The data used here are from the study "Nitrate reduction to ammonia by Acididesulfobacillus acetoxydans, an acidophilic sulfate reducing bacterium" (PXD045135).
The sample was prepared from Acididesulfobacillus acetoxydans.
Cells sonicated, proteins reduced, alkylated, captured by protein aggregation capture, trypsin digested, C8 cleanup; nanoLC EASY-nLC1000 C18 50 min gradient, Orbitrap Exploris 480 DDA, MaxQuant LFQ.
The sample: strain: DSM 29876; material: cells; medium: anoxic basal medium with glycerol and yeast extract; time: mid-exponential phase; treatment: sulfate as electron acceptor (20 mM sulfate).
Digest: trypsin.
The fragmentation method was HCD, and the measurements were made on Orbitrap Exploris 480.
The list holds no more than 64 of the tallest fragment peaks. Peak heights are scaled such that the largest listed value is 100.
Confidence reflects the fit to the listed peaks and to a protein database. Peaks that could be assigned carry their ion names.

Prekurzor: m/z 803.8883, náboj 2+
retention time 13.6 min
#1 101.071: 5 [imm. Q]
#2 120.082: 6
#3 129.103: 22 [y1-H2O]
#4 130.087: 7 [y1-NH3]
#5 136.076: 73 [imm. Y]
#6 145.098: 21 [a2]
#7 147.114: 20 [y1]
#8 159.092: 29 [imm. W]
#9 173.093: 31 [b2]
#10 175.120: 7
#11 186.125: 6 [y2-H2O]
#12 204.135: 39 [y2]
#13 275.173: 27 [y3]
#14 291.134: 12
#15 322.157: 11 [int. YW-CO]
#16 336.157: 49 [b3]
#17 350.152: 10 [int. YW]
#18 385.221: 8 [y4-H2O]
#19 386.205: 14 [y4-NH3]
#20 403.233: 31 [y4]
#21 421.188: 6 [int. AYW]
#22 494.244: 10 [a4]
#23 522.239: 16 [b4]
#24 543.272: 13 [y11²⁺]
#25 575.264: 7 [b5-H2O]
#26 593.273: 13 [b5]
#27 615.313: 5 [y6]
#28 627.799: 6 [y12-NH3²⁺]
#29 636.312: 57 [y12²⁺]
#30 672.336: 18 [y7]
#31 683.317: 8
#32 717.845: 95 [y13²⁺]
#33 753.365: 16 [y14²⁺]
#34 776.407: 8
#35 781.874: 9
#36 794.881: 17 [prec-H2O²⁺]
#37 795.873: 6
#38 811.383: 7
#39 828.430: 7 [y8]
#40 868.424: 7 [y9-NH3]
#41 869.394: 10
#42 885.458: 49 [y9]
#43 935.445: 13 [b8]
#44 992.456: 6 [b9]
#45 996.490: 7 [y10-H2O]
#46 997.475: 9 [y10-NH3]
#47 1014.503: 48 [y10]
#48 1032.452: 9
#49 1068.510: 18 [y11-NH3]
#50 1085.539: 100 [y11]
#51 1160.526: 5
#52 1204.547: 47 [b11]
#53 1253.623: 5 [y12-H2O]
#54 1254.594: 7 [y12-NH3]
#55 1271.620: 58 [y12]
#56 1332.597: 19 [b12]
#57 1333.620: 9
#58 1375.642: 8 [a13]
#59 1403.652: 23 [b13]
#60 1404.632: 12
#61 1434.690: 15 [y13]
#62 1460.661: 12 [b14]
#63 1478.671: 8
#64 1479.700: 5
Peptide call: TAYWAEGRGPDQAGK (confident)
Calculated monoisotopic mass: 1605.7536 Da | Mass error: +5.3 ppm | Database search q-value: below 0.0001 | Organism: Acididesulfobacillus acetoxydans | Observed mass: 1605.762 Da | Residues whose order the peaks leave open: P10-D11